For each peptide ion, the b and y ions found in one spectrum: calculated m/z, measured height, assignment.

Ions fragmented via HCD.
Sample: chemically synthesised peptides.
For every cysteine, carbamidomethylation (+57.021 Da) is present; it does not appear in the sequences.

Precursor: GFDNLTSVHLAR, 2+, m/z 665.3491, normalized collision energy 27
175.119|70 <y_1>;205.097|110 <b_2>;246.156|140 <y_2>;320.124|80 <b_3>;359.240|140 <y_3>;392.227|40 <y_7^2+>;
434.167|100 <b_4>;448.769|30 <y_8^2+>;496.299|360 <y_4>;505.791|190 <y_9^2+>;547.251|170 <b_5>;563.304|290 <y_10^2+>;
595.367|140 <y_5>;636.838|50 <y_11^2+>;682.399|460 <y_6>;735.331|10 <b_7>;783.447|1000 <y_7>;834.399|10 <b_8>;
896.531|160 <y_8>;971.458|60 <b_9>;1010.574|90 <y_9>;1084.542|50 <b_10>;1125.601|110 <y_10>;1155.579|30 <b_11>

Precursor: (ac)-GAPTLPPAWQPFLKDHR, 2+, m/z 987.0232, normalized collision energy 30
175.119|80 <y_1>;268.129|80 <b_3>;312.178|640 <y_2>;369.177|390 <b_4>;427.205|70 <y_3>;482.261|50 <b_5>;
555.300|30 <y_4>;668.384|20 <y_5>;697.870|50 <y_11^2+>;746.396|1000 <y_12^2+>;802.938|40 <y_13^2+>;901.989|70 <y_15^2+>;
912.505|190 <y_7>;937.507|30 <y_16^2+>;1040.564|80 <y_8>;1226.643|50 <y_9>;1297.680|40 <y_10>;1394.733|140 <y_11>;
1491.786|720 <y_12>;1661.869|30 <b_15>

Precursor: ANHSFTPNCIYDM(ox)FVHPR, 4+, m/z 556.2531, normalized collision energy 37
175.119|290 <y_1>;272.172|1000 <y_2>;323.146|230 <b_3>;378.177|30 <b_7^2+>;401.705|110 <y_6^2+>;409.231|610 <y_3>;
410.178|130 <b_4>;435.199|30 <b_8^2+>;459.219|150 <y_7^2+>;508.299|390 <y_4>;540.750|220 <y_8^2+>;557.247|110 <b_5>;
597.292|30 <y_9^2+>;655.367|360 <y_5>;658.294|410 <b_6>;802.403|130 <y_6>;869.390|30 <b_8>;917.430|190 <y_7>;
1029.421|20 <b_9>;1080.493|160 <y_8>

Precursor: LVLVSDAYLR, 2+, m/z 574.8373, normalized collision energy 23
175.119|30 <y_1>;213.160|1000 <b_2>;288.203|20 <y_2>;326.244|440 <b_3>;425.312|140 <b_4>;451.266|30 <y_3>;
468.761|250 <y_8^2+>;512.344|20 <b_5>;518.295|30 <y_9^2+>;522.303|40 <y_4>;637.330|60 <y_5>;724.362|390 <y_6>;
823.431|220 <y_7>;936.515|450 <y_8>;1035.583|20 <y_9>

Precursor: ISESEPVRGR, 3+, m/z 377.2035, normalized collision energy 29
175.119|20 <y_1>;201.123|20 <b_2>;232.140|10 <y_2>;292.685|150 <y_5^2+>;357.206|20 <y_6^2+>;400.722|170 <y_7^2+>;
465.244|220 <y_8^2+>;508.760|1000 <y_9^2+>;584.363|30 <y_5>

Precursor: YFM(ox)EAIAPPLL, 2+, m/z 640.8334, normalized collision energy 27
132.102|40 <y_1>;245.186|40 <y_2>;342.239|150 <y_3>;439.292|1000 <y_4>;458.174|40 <b_3>;510.329|140 <y_5>;
587.217|40 <b_4>;658.254|170 <b_5>;771.338|150 <b_6>;842.375|490 <b_7>;939.428|90 <b_8>;1036.481|10 <b_9>;
1149.565|30 <b_10>